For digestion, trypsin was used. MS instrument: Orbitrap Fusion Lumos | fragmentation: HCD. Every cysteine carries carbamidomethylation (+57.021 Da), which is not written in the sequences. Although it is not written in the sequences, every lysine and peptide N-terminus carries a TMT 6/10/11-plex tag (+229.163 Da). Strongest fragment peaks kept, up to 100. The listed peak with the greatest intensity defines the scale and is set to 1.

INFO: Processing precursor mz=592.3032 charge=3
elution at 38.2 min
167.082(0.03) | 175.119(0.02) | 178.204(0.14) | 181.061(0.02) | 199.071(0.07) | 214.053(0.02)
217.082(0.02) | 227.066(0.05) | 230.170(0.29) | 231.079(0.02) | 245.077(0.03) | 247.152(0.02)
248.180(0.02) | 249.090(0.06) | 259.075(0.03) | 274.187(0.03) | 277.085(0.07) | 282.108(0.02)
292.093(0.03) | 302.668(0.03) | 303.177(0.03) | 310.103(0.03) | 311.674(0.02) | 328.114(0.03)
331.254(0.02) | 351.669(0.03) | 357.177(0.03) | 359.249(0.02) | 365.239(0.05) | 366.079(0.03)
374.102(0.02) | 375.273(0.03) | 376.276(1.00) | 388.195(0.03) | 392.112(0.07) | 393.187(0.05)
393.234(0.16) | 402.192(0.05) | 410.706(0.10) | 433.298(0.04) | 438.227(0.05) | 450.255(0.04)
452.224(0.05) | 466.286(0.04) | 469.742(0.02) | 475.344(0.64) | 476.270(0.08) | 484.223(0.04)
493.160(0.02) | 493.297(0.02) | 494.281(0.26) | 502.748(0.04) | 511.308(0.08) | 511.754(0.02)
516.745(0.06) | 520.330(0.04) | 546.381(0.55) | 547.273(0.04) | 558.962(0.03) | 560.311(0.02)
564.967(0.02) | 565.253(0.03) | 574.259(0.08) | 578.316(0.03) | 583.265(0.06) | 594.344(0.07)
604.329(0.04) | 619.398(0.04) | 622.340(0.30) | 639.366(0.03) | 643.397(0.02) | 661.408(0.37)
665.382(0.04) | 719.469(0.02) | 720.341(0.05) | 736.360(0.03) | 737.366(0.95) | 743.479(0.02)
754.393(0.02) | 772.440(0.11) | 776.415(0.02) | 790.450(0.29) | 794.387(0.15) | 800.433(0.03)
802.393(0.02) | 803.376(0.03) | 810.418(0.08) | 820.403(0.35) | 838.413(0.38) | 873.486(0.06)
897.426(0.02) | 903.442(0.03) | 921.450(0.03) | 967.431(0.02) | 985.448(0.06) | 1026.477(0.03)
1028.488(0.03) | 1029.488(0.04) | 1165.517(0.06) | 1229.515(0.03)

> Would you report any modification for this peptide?
Yes, the peptide bears oxidation on M6.

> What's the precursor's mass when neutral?
A neutral mass of 1773.888 Da follows from (m/z − 1.00728) × 3.

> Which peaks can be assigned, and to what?
376.276 y1 +K; 475.344 y2 +V; 546.381 y3 +A; 661.408 y4 +D; 790.450 y5 +E; 393.234 b1 +Y; 494.281 b2 +T; 622.340 b3 +Q; 737.366 b4 +D; 838.413 b5 +T; 985.448 b6 +M[Oxidation]; 1229.515 b8 +ED; 359.249 y1-NH3; 643.397 y4-H2O; 772.440 y5-H2O; 873.486 y6-CH4SO; 476.270 b2-H2O; 604.329 b3-H2O; 720.341 b4-NH3; 820.403 b5-H2O; 921.450 b6-CH4SO; 967.431 b6-H2O; 1165.517 b8-CH4SO; 365.239 a1; 466.286 a2; 594.344 a3; 810.418 a5; 199.071 int(DT-H2O); 217.082 int(DT); 227.066 int(ED-H2O); 231.079 int(TM[Oxidation]-H2O); 245.077 int(ED); 249.090 int(TM[Oxidation]); 259.075 int(M[Oxidation]E-H2O); 277.085 int(M[Oxidation]E); 374.102 int(M[Oxidation]ED-H2O); 392.112 int(M[Oxidation]ED); 493.160 int(DTM[Oxidation]E); 230.170 tag ion

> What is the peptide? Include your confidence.
#1 YTQDTM[Oxidation]EDAVK - 99%

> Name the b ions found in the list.
b1, b2, b3, b4, b5, b6 and b8.

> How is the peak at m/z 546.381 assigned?
The identity of the m/z 546.381 peak is y3: the last 3 residues (AVK), charge 1+.